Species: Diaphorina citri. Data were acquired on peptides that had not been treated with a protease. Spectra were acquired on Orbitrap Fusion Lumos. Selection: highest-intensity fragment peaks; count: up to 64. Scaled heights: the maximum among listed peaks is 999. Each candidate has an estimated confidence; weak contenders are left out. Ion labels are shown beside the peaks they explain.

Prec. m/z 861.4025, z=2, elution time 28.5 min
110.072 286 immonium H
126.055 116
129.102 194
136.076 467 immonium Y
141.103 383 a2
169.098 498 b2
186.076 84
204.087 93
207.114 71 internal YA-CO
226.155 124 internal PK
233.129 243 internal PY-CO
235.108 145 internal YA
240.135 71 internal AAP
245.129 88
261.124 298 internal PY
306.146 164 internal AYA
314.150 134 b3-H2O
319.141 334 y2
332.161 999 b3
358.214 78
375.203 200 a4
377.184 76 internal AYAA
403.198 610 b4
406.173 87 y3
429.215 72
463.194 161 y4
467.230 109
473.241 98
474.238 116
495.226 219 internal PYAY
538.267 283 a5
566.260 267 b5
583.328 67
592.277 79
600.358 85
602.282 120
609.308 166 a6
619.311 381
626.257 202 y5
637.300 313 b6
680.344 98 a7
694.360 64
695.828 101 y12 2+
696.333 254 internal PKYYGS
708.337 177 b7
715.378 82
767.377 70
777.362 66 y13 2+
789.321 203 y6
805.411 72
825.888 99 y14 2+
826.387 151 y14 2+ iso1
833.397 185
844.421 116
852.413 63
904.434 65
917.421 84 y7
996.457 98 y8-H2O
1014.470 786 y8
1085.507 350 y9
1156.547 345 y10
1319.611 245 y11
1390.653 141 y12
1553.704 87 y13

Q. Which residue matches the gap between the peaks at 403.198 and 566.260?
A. The gap comes to 163.062. The residue that fits is tyrosine (Y), residue mass 163.063.

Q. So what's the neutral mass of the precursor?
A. 1720.790 Da, which is the difference m/z − 1.00728 multiplied by 2.

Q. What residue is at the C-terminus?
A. Y, that is, tyrosine.

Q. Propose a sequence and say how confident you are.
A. APYAYAAPKYYGSHY
Match probability: 0.99
Other candidates: none

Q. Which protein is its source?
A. Uncharacterized protein LOC103512796 (LOC103512796, A0A1S4EG08), residues 167 to 181 (shared; other genes: 2).

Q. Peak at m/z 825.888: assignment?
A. m/z 825.888 is y14 2+: the last 14 residues (PYAYAAPKYYGSHY), charge 2+.